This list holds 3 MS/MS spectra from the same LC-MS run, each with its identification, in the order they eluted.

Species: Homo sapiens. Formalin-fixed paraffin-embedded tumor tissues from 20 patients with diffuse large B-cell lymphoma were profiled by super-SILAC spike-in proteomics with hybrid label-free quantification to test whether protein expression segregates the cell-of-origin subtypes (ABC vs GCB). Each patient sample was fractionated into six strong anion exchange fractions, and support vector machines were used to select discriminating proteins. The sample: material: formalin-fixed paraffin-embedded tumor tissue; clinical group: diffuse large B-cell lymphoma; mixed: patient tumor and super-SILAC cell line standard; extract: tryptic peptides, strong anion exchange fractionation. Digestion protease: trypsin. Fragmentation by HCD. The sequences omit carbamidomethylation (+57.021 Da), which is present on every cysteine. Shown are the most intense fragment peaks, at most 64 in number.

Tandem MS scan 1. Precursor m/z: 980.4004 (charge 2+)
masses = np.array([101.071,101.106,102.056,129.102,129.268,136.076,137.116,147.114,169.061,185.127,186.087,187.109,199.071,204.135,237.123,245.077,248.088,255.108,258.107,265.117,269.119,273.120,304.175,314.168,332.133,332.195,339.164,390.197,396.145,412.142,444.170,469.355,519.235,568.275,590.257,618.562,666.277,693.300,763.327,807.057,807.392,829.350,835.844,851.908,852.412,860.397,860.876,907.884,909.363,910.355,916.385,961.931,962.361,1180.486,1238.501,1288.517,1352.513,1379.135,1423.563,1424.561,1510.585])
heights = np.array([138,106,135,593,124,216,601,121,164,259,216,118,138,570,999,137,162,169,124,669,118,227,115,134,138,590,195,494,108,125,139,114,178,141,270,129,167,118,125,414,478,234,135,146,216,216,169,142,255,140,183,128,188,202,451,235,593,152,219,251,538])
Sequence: TYGQSADGAEANEM[Oxidation]EGEGK
Assignment confidence: secure, 99%
Labelled peaks: 101.071 [immonium Q], 101.106 [immonium K], 102.056 [immonium E], 129.102 [y1-H2O], 136.076 [immonium Y], 147.114 [y1], 187.109 [y2-NH3], 204.135 [y2], 237.123 [a2], 255.108 [internal-GQS-H2O], 258.107 [internal-GAE], 265.117 [b2], 273.120 [internal-GQS], 390.197 [y4], 444.170 [internal-EANE], 519.235 [y5], 590.257 [b6-H2O], 666.277 [y6], 909.363 [y8], 1180.486 [y11], 1352.513 [y13], 1423.563 [y14], 1424.561 [y14 M+1], 1510.585 [y15]

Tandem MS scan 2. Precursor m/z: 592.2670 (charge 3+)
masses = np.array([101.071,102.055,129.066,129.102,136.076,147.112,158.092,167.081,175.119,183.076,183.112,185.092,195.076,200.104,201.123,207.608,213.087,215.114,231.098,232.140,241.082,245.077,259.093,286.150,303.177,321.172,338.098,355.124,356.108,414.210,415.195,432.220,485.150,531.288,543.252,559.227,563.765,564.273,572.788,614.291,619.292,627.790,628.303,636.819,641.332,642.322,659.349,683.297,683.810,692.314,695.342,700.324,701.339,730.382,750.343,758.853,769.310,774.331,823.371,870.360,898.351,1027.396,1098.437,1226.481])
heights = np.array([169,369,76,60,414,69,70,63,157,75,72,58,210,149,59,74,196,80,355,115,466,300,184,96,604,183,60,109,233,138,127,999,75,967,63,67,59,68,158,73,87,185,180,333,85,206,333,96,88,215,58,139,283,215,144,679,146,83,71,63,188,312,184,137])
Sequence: EEDEQREEAQVEAGR
Assignment confidence: secure, 99%
Labelled peaks: 101.071 [immonium Q], 102.055 [a1], 129.066 [internal-AG], 158.092 [y1-NH3], 175.119 [y1], 200.104 [internal-AQ], 207.608 [y4-H2O²⁺], 215.114 [y2-NH3], 231.098 [a2], 232.140 [y2], 241.082 [b2-H2O], 245.077 [internal-ED], 259.093 [b2], 286.150 [y3-NH3], 303.177 [y3], 321.172 [y6-H2O²⁺], 356.108 [b3-H2O], 414.210 [y4-H2O], 415.195 [y4-NH3], 432.220 [y4], 485.150 [b4-H2O], 531.288 [y5], 543.252 [internal-EQRE], 564.273 [y10-NH3²⁺], 572.788 [y10²⁺], 628.303 [y11-NH3²⁺], 636.819 [y11²⁺], 641.332 [y6-H2O], 642.322 [y6-NH3], 659.349 [y6], 701.339 [y12²⁺], 730.382 [y7], 750.343 [y13-NH3²⁺], 758.853 [y13²⁺], 769.310 [b6-H2O], 823.371 [y14²⁺], 898.351 [b7-H2O], 1027.396 [b8-H2O], 1098.437 [b9-H2O], 1226.481 [b10-H2O]

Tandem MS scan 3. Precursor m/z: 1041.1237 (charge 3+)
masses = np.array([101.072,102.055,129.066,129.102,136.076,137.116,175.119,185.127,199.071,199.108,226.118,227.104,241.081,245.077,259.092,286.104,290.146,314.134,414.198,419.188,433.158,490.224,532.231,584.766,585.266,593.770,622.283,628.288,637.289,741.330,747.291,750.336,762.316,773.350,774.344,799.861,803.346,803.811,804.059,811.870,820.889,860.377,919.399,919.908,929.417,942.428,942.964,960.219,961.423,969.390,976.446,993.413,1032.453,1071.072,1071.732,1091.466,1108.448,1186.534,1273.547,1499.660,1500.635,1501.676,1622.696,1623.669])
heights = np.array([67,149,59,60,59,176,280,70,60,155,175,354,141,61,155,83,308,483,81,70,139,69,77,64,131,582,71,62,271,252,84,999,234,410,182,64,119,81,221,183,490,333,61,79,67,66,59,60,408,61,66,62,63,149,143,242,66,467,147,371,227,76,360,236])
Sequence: SSEEVDGQHPAQEEVPESPQTSGPEAEN[Deamidated]R
Assignment confidence: secure, 99%
Labelled peaks: 101.072 [immonium Q], 102.055 [immonium E], 175.119 [y1], 199.108 [internal-PE-CO], 226.118 [internal-PQ], 227.104 [internal-PE], 241.081 [internal-EE-H2O], 245.077 [internal-EN[Deamidated]], 259.092 [internal-EE], 286.104 [b3-H2O], 290.146 [y2], 314.134 [internal-PES], 414.198 [internal-SPQT], 419.188 [y3], 433.158 [b4], 490.224 [y4], 532.231 [b5], 584.766 [y11-H2O²⁺], 593.770 [y11²⁺], 628.288 [y12-H2O²⁺], 637.289 [y12²⁺], 741.330 [y14-H2O²⁺], 750.336 [y14²⁺], 762.316 [b14²⁺], 773.350 [y7], 799.861 [y15²⁺], 803.346 [b15-NH3²⁺], 860.377 [y8], 919.908 [y17-H2O²⁺], 961.423 [y9], 969.390 [b9], 1186.534 [y11], 1499.660 [y14], 1622.696 [b15]